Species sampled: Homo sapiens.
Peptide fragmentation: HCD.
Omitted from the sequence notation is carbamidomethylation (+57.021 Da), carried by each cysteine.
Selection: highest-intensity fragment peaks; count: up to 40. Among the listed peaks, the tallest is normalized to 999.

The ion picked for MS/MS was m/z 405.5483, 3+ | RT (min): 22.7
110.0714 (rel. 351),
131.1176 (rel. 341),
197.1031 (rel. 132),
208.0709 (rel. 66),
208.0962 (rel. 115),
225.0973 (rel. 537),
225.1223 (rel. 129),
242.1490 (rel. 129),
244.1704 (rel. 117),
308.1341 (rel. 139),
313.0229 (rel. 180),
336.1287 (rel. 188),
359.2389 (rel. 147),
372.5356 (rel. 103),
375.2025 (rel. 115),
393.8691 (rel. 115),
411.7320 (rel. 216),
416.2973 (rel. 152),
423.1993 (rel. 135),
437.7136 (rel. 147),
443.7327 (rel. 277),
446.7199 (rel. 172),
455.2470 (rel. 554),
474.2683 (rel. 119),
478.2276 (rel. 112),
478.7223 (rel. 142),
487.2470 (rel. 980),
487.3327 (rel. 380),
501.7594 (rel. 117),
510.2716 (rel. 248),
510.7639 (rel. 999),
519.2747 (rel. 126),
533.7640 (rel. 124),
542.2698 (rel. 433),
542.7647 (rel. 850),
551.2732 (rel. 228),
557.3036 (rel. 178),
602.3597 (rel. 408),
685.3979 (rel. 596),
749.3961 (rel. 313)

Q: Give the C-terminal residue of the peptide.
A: Lysine (K)

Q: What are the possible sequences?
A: {"LQSHM[Oxidation]DALRK": 0.99}

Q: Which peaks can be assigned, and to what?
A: 487.2470: y8 2+; 542.7647: y9-NH3 2+; 685.3979: y6-CH4SO; 455.2470: y8-CH4SO 2+; 225.0973: int(SH); 542.2698: y9-H2O 2+; 602.3597: y5; 487.3327: y4; 110.0714: immonium H; 749.3961: y6; 443.7327: y7 2+; 551.2732: y9 2+; 411.7320: y7-CH4SO 2+; 416.2973: y3; 197.1031: int(SH-CO); 225.1223: b2-NH3; 242.1490: b2; 519.2747: y9-CH4SO 2+; 244.1704: y4 2+; 375.2025: y6 2+

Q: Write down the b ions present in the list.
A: b2.